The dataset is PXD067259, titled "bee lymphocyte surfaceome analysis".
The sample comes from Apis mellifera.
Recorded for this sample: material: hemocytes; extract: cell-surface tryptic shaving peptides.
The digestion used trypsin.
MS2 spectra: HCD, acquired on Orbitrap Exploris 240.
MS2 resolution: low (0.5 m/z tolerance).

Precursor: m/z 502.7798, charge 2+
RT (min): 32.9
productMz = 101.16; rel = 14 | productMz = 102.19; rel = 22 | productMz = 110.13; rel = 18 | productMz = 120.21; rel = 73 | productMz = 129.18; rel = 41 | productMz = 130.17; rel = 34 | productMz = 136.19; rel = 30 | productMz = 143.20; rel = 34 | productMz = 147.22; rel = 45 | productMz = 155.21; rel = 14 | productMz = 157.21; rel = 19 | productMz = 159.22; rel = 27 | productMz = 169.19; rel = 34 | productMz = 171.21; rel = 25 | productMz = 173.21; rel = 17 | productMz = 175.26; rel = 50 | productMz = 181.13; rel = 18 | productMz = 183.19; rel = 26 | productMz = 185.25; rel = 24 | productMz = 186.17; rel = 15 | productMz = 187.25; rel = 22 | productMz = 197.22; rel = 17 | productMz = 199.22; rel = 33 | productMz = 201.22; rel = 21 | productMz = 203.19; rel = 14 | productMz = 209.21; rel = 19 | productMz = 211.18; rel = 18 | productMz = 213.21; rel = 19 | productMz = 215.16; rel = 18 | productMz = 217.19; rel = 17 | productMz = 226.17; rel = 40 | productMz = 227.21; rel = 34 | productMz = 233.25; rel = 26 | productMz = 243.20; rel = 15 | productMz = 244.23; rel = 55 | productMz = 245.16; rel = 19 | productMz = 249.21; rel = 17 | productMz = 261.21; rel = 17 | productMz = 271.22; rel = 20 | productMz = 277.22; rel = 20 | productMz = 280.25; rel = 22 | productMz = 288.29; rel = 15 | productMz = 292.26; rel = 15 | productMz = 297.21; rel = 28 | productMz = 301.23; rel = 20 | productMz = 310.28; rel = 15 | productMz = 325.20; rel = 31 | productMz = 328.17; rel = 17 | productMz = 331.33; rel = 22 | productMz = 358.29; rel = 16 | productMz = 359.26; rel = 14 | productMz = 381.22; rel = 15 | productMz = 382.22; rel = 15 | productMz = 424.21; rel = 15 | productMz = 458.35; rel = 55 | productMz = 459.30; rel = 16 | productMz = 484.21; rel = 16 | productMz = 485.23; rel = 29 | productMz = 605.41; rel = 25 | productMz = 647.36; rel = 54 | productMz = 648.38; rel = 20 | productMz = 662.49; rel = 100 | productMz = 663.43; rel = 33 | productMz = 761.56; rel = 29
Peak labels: 175.26 is y1; 288.29 is y2; 458.35 is y4; 605.41 is y5; 662.49 is y6; 761.56 is y7; 244.23 is b2; 157.21 is y1-H2O; 271.22 is y2-NH3; 226.17 is b2-H2O; 325.20 is b3-H2O; 382.22 is b4-H2O; 102.19 is a1; 120.21 is F immonium; 459.30 is y4 13C; 663.43 is y6 13C
Match: ENVGFGLLR
Match probability: 0.99
Chemical formula: C45H73N13O13
Monoisotopic mass: 1003.5451 Da
Mass error: -0.0 ppm
Intensity explained: 36%
Cleavages seen: 6 of 8
From protein: Ragulator complex protein LAMTOR2 homolog (LOC724446, A0A7M7MQK3)
Protein's organism: Apis mellifera
Neutral mass: 1003.545 Da
Residues the ladder does not order: E1-N2, G6-L7